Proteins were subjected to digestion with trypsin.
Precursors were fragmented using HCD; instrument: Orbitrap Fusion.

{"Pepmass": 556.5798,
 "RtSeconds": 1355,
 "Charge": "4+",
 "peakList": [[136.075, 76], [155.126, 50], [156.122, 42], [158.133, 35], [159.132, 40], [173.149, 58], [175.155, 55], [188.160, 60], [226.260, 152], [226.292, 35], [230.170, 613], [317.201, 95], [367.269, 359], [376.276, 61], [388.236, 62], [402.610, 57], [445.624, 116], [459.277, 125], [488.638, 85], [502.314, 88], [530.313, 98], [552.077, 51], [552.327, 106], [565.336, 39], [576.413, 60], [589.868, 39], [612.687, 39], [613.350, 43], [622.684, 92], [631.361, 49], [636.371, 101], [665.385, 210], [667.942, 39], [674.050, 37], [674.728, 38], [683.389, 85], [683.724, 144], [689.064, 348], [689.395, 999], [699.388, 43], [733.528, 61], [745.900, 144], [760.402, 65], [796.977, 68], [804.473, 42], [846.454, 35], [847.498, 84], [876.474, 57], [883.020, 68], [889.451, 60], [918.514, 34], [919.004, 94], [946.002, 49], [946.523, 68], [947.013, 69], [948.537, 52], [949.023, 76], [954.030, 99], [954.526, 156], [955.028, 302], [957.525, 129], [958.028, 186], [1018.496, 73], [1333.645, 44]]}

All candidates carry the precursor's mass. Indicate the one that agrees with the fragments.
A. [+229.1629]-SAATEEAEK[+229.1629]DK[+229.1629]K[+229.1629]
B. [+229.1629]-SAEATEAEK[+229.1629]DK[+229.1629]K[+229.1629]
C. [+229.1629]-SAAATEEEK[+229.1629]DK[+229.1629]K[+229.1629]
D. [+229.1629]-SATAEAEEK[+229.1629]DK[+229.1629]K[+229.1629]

The answer is C. b and y ions matched to peaks: 15 for A, 13 for B, 21 for C and 15 for D.

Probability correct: 0.99
Assigned peaks: 230.170 = cleaved tag | 317.201 = b1 | 367.269 = y2++ | 376.276 = y1 | 388.236 = b2 | 402.610 = y4+++ | 445.624 = y5+++ | 459.277 = b3 | 488.638 = y6+++ | 530.313 = b4 | 552.077 = p-H2O++++ | 552.327 = p-NH3++++ | 565.336 = y8+++ | 612.687 = y10+++ | 613.350 = b5-H2O | 631.361 = b5 | 636.371 = y11+++ | 667.942 = y5++ | 733.528 = y2 | 760.402 = b6 | 796.977 = y7++ | 847.498 = y8++ | 883.020 = y9++ | 889.451 = b7 | 1018.496 = b8